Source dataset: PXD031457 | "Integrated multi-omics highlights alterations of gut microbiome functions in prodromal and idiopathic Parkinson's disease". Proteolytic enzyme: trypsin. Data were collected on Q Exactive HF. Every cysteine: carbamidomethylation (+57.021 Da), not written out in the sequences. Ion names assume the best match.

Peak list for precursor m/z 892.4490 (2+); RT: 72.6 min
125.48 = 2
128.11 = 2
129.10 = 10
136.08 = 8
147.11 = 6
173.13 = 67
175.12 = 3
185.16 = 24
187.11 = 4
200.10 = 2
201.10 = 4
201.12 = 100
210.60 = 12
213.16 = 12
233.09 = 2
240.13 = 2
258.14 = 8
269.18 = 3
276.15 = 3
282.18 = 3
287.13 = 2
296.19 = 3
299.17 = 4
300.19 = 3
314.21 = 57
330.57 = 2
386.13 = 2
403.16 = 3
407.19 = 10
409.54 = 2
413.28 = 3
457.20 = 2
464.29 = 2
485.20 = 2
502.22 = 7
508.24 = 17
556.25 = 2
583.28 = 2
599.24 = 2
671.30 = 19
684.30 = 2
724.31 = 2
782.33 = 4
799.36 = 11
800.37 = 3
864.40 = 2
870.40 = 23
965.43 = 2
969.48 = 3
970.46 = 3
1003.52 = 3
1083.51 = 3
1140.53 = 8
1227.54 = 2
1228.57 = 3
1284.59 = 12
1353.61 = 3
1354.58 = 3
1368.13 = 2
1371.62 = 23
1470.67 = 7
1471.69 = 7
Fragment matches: 129.10 [y1-H2O], 136.08 [imm(Y)], 147.11 [y1], 173.13 [a2], 185.16 [internal-VL-CO], 187.11 [internal-VS], 200.10 [internal-AQ], 201.12 [b2], 213.16 [internal-VL], 233.09 [internal-TM], 258.14 [y2-H2O], 276.15 [y2], 282.18 [internal-LVS-H2O], 296.19 [b3-H2O], 299.17 [internal-VAQ], 300.19 [internal-LVS], 314.21 [b3], 407.19 [y3], 413.28 [b4], 508.24 [y4], 671.30 [y5], 782.33 [y6-NH3], 799.36 [y6], 800.37 [y6 13C], 870.40 [y7], 969.48 [y8], 1083.51 [y9], 1140.53 [y10], 1227.54 [y11], 1284.59 [y12], 1353.61 [y13-H2O], 1354.58 [y13-NH3], 1371.62 [y13], 1470.67 [y14], 1471.69 [y14 13C]
Suggested sequence: TVLVSGSGNVAQYTMEK
ID confidence: 0.99
Modified residues: none
Formula: C76H126N20O27S
Calculated monoisotopic mass: 1782.8822 Da
Intensity explained: 86%
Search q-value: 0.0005
Residues the ladder does not order: T1-V2